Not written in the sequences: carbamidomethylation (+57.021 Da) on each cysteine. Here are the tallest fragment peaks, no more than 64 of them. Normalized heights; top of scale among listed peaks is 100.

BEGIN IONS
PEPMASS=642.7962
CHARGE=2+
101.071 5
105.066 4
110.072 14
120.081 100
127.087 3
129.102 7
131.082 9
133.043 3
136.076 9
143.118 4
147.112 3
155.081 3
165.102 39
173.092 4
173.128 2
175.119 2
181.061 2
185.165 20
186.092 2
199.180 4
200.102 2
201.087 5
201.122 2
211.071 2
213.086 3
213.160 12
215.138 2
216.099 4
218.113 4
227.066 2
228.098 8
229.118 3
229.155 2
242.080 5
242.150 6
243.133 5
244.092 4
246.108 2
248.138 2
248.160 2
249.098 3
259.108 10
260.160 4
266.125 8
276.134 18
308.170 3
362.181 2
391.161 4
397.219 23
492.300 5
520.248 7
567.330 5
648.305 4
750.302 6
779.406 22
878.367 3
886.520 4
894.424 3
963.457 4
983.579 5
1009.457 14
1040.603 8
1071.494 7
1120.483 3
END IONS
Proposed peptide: FQDDPDGLHQL, very strong
Precursor error: -0.3 ppm
Matched intensity: 55%
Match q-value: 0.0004
Protein: Secretogranin-3 (Scg3, P47867)
Protein positions: 134-144
Specificity: one end was not made by the enzyme
Explained peaks: Imm-F 120.081, y3 397.219, y7 779.406, b2 276.134, y9 1009.457, Imm-H 110.072, b2-17 259.108, internal HQ 266.125, internal PDGLH 520.248, y2-18 242.150, Imm-Q 101.071, y2-17 243.133, y5 567.330, internal QD 244.092, y2 260.160, internal QD-28 216.099, internal PDGLHQ 648.305, b3 391.161, internal DP 213.086, y8 894.424, y10-17 1120.483, internal GLH 308.170, a2 248.138

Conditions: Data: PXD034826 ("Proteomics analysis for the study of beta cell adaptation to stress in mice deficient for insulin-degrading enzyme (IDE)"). Organism(s): Mus musculus. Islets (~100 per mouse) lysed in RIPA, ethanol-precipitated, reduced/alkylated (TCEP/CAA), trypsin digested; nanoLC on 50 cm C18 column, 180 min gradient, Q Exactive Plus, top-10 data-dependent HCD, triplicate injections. Experimental condition: strain: NOD; material: pancreatic islets. Protein cleavage by trypsin. Peaks come from MaxQuant's processed lists, in which most multiply charged fragments are given as 1+.